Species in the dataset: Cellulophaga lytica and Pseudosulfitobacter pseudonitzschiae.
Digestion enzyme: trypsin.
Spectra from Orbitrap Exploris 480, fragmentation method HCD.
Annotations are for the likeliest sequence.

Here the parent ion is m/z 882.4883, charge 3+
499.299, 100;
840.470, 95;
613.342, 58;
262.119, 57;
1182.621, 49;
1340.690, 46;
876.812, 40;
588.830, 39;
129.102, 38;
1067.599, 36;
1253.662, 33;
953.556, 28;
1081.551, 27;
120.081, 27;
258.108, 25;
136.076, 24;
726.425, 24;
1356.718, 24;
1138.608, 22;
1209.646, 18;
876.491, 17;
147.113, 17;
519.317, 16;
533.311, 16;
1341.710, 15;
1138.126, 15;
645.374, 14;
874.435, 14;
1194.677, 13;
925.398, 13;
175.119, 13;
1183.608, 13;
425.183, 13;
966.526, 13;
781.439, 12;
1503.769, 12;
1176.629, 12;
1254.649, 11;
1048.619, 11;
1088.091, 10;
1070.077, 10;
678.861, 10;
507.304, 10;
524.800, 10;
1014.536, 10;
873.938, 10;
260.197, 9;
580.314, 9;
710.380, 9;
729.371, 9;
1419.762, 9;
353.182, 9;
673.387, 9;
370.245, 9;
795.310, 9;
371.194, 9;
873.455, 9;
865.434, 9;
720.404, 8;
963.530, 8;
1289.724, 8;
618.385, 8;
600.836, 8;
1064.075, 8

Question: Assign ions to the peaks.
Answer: [(147.113, "y1"), (260.197, "y2"), (519.317, "y5"), (618.385, "y6"), (781.439, "y7"), (966.526, "y9"), (1081.551, "y10"), (1209.646, "y11"), (1356.718, "y12"), (678.861, "y12++"), (963.530, "y17++"), (1070.077, "y19++"), (1138.608, "y20++"), (370.245, "b4"), (507.304, "b5"), (524.800, "b10++"), (588.830, "b11++"), (1289.724, "b12"), (645.374, "b12++"), (840.470, "b15++"), (1014.536, "b18++"), (1064.075, "b19++"), (129.102, "y1-H2O"), (120.081, "b3-H2O++"), (580.314, "b11-NH3++"), (1419.762, "b13-NH3"), (876.491, "p-H2O+++"), (876.812, "p-NH3+++"), (136.076, "immonium Y")]

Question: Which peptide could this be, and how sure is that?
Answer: KAGIHNVTLNQIFKDNAYVGTTLK, 99%

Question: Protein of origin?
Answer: PKD/Chitinase domain-containing protein (Celly_2489, F0RI25, Cellulophaga lytica), residues 93 to 116.

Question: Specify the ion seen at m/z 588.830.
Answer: The m/z 588.830 peak is b11++, meaning the first 11 residues (KAGIHNVTLNQ), charge 2+.